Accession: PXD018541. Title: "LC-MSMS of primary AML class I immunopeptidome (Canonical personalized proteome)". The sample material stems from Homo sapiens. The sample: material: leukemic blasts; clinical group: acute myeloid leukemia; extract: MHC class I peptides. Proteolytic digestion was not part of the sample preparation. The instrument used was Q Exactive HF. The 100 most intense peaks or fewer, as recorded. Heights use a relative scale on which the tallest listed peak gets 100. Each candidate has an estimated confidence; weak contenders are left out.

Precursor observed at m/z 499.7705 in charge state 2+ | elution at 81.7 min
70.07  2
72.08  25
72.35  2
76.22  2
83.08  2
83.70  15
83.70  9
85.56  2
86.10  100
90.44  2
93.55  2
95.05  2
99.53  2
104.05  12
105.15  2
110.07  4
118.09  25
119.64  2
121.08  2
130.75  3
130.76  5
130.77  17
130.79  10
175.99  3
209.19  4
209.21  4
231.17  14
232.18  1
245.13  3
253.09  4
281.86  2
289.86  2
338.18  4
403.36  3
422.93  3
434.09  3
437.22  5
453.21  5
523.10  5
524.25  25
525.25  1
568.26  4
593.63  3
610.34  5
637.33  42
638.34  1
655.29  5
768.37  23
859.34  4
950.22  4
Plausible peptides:
* SLHDAIMIV | 0.99
PTMs: none | Elemental formula: C44H75N11O13S | Calculated mass: 997.5267 Da | Mass error: -0.2 ppm | Bonds covered: 6 of 8 | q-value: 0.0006 | Organism: Homo sapiens | Precursor neutral mass: 997.526 Da | Order not fixed by the main ion series: S1-H3
Fragment assignments:
- immonium V, 72.08
- immonium L/I, 86.10
- immonium M, 104.05
- immonium H, 110.07
- y1, 118.09
- y2, 231.17
- y2 iso1, 232.18
- internal IM, 245.13
- internal HD, 253.09
- b3, 338.18
- internal LHDA, 437.22
- b4, 453.21
- b5, 524.25
- b5 iso1, 525.25
- b6, 637.33
- b6 iso1, 638.34
- b7, 768.37